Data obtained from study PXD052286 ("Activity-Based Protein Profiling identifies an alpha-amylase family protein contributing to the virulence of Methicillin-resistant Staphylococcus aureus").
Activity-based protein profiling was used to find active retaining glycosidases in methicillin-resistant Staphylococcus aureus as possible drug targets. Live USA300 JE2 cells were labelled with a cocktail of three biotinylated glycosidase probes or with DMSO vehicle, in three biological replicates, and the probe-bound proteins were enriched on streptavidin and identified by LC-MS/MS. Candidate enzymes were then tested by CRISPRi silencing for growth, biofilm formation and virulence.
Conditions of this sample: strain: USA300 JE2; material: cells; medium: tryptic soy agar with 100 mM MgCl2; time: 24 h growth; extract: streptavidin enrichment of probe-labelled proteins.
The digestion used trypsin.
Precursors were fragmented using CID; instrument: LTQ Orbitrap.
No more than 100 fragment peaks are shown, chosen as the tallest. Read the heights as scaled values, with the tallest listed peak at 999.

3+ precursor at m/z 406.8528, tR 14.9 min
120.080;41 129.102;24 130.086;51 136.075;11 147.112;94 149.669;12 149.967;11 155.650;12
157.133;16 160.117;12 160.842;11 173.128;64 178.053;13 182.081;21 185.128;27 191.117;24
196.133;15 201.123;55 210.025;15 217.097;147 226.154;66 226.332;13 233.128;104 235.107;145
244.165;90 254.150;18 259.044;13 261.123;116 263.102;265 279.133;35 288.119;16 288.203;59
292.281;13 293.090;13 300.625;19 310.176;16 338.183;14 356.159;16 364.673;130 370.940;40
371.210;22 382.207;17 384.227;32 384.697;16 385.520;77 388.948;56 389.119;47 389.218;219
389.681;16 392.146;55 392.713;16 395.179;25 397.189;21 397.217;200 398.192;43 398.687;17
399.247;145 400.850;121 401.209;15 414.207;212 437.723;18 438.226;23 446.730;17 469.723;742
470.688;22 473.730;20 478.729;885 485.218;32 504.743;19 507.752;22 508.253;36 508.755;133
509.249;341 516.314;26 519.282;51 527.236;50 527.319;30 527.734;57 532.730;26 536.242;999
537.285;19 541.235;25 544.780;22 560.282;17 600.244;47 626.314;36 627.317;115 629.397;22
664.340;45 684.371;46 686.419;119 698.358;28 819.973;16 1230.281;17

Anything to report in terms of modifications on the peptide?
Yes, modified as follows: oxidation on M7.

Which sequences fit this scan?
FDEVKDM(+15.99)YR [0.99]

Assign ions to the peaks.
120.080 imm. F | 136.075 imm. Y | 235.107 a_2 | 263.102 b_2 | 300.625 y_4 2+ | 338.183 y_2 | 356.159 y_5-NH3 2+ | 364.673 y_5 2+ | 382.207 y_6-CH4SO 2+ | 385.520 precursor-CH4SO 3+ | 392.146 b_3 | 400.850 precursor-H2O 3+ | 414.207 y_6 2+ | 446.730 y_7-CH4SO 2+ | 469.723 y_7-H2O 2+ | 478.729 y_7 2+ | 485.218 y_3 | 527.236 y_8-H2O 2+ | 527.734 y_8-NH3 2+ | 536.242 y_8 2+ | 600.244 y_4 | 664.340 y_5-CH4SO

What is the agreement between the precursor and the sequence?
The calculated m/z equals 406.8535; accordingly, the error equals -1.7 ppm.